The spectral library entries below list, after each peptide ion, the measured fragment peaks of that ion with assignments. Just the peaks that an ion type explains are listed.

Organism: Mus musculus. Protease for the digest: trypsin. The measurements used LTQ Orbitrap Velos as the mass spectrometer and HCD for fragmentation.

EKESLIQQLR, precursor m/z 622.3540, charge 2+
```text
101.071		10 Q immonium
102.055		8 a1
175.119		57 y1
240.134		92 b2-H2O
258.145		17 b2
288.204		18 y2
369.176		23 b3-H2O
387.186		18 b3
416.262		21 y3
456.212		7 b4-H2O
544.319		57 y4
613.847		19 precursor-NH3 2+
657.405		88 y5
770.487		43 y6
857.520		98 y7
968.554		10 y8-H2O
986.566		100 y8
```
Est. probability: 99%